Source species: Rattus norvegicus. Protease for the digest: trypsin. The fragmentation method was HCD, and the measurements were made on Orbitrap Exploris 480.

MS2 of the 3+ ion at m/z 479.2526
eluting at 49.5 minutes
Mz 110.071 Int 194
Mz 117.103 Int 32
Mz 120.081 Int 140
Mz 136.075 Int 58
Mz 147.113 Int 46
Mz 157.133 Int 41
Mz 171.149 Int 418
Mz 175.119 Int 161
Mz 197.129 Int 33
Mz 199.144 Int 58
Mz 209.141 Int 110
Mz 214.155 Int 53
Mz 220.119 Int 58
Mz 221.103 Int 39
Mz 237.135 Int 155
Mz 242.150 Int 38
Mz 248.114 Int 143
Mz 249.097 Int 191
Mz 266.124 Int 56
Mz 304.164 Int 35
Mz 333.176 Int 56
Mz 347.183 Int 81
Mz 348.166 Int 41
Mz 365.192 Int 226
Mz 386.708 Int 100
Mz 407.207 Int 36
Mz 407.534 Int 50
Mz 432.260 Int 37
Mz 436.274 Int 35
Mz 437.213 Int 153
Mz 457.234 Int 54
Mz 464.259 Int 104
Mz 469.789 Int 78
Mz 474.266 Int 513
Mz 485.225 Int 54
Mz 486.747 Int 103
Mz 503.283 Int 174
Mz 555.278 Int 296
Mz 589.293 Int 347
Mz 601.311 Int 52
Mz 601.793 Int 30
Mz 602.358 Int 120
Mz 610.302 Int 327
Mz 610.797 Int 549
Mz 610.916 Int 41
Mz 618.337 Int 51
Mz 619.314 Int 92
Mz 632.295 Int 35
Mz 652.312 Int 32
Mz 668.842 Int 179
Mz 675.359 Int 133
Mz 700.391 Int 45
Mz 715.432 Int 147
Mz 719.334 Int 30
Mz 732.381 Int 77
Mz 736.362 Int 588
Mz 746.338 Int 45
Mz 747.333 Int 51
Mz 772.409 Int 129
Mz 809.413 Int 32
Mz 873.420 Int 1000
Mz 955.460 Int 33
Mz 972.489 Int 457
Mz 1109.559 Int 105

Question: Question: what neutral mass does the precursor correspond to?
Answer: 1434.736 Da. Working: subtract the proton mass 1.00728 from the m/z, then multiply by 3.

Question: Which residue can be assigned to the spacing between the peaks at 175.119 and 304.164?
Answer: Gap: 129.045 | Match: glutamate (E) | Residue mass: 129.043

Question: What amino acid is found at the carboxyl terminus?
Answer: R (arginine).

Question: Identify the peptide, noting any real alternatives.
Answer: VVQHVHFDGLER
Estimated confidence: 99%

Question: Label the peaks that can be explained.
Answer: {"175.119": "y1", "304.164": "y2", "474.266": "y4", "589.293": "y5", "736.362": "y6", "873.420": "y7", "437.213": "y7^2", "972.489": "y8", "486.747": "y8^2", "1109.559": "y9", "555.278": "y9^2", "619.314": "y10^2", "668.842": "y11^2", "199.144": "b2", "464.259": "b4", "700.391": "b6", "719.334": "y6-NH3", "955.460": "y8-NH3", "610.302": "y10-H2O^2", "610.797": "y10-NH3^2", "171.149": "a2", "209.141": "internal-HV-CO", "237.135": "internal-HV", "266.124": "internal-QH", "365.192": "internal-VQH", "110.071": "immonium H", "120.081": "immonium F"}

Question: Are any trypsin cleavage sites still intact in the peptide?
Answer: Missed sites: 0.